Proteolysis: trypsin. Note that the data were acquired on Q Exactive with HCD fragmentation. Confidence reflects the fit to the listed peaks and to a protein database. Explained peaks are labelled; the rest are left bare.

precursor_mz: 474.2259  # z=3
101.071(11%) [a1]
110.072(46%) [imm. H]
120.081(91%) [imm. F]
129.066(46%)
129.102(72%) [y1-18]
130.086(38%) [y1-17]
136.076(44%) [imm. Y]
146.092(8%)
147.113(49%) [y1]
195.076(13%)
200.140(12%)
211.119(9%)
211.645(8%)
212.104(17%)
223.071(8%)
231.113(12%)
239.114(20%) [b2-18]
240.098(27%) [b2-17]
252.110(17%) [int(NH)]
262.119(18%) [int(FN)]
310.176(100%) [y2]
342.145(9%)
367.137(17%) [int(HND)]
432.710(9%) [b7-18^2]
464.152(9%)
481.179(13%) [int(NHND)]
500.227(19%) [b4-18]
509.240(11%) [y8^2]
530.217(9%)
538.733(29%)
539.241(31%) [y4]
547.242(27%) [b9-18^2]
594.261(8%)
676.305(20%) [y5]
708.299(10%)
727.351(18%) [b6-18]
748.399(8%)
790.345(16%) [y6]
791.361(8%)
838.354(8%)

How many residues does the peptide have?
Length: 11 residues.

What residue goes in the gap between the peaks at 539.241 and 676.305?
Gap: 137.064 | Match: histidine (H) | Residue mass: 137.059

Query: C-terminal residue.
Lysine, i.e. K.

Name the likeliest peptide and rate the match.
QQFNLNHNDYK
Posterior probability: 99%

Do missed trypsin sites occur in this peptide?
There are none.

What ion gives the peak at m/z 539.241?
The peak at m/z 539.241 is y4: the last 4 residues (NDYK), charge 1+.